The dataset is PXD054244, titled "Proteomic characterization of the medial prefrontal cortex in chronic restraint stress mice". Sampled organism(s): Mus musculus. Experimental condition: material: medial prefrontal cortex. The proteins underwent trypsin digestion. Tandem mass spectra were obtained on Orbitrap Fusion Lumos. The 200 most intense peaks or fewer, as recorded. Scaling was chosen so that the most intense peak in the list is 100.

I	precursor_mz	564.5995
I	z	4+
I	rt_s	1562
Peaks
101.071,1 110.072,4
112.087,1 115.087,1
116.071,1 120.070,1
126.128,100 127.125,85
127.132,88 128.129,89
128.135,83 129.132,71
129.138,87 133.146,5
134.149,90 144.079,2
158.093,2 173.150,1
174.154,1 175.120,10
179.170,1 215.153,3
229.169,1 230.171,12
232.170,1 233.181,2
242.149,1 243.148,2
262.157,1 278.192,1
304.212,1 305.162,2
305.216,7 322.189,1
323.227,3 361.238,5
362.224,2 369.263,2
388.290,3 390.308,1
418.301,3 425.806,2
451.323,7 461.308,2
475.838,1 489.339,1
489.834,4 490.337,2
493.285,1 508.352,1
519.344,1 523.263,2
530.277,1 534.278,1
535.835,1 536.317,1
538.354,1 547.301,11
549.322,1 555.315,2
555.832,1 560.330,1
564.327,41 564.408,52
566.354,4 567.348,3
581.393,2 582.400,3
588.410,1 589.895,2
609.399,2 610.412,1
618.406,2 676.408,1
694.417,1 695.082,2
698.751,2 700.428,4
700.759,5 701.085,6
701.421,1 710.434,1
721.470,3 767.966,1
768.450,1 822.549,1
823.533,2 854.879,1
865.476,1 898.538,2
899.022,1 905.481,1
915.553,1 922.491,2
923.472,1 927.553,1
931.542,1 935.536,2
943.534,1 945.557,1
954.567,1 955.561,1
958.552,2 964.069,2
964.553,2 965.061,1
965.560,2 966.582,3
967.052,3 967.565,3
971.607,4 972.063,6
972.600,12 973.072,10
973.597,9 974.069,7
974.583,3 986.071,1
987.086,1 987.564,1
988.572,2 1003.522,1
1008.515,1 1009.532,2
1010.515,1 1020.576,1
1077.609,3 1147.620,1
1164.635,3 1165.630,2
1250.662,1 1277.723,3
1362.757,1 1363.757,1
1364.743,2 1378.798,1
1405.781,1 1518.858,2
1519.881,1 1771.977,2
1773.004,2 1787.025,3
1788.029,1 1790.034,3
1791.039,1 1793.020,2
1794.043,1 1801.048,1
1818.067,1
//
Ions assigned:
175.120 y1
304.212 y2++
721.470 y3
361.238 y3++
1020.576 y6
1077.609 y7
1164.635 y8
1277.723 y9
1405.781 y10
1518.858 y11
369.263 b1++
425.806 b2++
489.834 b3++
589.895 b5++
618.406 b6++
767.966 b9++
158.093 y1-NH3
1147.620 y8-NH3
609.399 b6-H2O++
101.071 immonium Q
112.087 immonium R-NH3
305.216 intact tag
126.128 tag reporter
127.125 tag reporter
127.132 tag reporter
128.129 tag reporter
128.135 tag reporter
129.132 tag reporter
129.138 tag reporter
133.146 tag reporter
134.149 tag reporter
490.337 b3++ isotope
1165.630 y8 isotope
Interpretation: [TMTpro]-K[TMTpro]LQLSGPSDNK[TMTpro]R [99%]
Modified residues: a TMTpro tag on the N-terminus, a TMTpro tag on K1 and a TMTpro tag on K11
Molecular formula: C80[13C]21H174N22[15N]6O28
Precursor mass error: +4.9 ppm
Bond coverage: 9 of 11
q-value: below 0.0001
Source protein: Protein FAM171A2 (Fam171a2, A2A699)
Residues: 353-364
Taxon: Mus musculus